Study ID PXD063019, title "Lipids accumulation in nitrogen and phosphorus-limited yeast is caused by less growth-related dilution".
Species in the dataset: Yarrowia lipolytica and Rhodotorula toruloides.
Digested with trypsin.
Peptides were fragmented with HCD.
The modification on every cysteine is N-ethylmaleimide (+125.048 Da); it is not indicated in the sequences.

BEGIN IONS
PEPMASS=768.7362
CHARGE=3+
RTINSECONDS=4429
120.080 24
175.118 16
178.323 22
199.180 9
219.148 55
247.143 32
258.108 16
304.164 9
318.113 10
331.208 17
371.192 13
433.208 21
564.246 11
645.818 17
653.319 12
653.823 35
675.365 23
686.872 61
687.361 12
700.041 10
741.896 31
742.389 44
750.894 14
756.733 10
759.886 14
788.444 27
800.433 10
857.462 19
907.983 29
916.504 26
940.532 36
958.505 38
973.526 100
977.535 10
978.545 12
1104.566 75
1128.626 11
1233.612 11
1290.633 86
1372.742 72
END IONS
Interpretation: TSSLTTNVQPFSTPHSFALLR (90%)
Theoretical neutral mass: 2303.1910 Da; Precursor mass error: -1.8 ppm; Share of listed intensity explained: 40%; Bonds covered: 9 of 20; Precursor neutral mass: 2303.187 Da; Residues whose order the peaks leave open: T1-L4, P10-F11, S12-T13, P14-L20
Identified fragments: immonium F at 120.080, y1 at 175.118, b3-18 at 258.108, b4-18 at 371.192, y12(2+) at 686.872, y13-18(2+) at 741.896, y13-17(2+) at 742.389, y13(2+) at 750.894, y14(2+) at 800.433, y15(2+) at 857.462, y16(2+) at 907.983, y8 at 940.532, y17(2+) at 958.505, y10 at 1128.626, y12 at 1372.742
Likely interfering peptide: FVGEMGGALNMVGVR, 2+, precursor 768.89. Ions: b2 at 247.143, b3 at 304.164, y3 at 331.208, b4 at 433.208, b5 at 564.246, y6 at 675.365, y7 at 788.444, y9 at 916.504, y10 at 973.526, y11 at 1104.566, y12 at 1233.612, y13 at 1290.633